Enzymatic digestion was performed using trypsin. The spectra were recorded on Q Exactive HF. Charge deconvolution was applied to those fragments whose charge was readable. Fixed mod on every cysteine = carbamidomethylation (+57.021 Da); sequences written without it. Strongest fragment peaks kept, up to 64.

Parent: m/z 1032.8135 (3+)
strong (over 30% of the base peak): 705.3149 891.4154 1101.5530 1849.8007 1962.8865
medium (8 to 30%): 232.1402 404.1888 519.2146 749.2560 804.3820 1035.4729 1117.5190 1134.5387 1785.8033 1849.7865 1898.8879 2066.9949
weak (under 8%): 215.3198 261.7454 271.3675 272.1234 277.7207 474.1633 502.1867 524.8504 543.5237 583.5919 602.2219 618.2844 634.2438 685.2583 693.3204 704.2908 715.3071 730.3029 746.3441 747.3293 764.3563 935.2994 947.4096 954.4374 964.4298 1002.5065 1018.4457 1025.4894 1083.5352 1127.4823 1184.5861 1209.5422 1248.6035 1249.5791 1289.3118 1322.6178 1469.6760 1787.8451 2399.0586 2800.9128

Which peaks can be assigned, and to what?
y11	1101.5530
y17	1849.8007
y18	1962.8865
y7	705.3149
y9	891.4154
y17-CH4SO	1785.8033
y2	232.1402
y18-CH4SO	1898.8879
y8	804.3820
y4	404.1888
y5	519.2146
b10	1035.4729
internal PSECQM(+15.99)	749.2560
b11	1134.5387
b11-NH3	1117.5190
b10-NH3	1018.4457
b9	964.4298
b7	764.3563
y6	618.2844
y11-H2O	1083.5352
b9-NH3	947.4096
internal PSECQ	602.2219
y12-CH4SO	1184.5861
b7-NH3	747.3293
b6-NH3	634.2438
internal PSEC	474.1633
b7-H2O	746.3441
y5-NH3	502.1867
internal AEA	272.1234

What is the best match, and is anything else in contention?
1. ANSNTYIAEAVLPSECQM(+15.99)PLSVSVDGDGR (confidence 0.99)

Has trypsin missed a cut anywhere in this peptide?
It has none.

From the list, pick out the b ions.
b7, b9, b10 and b11.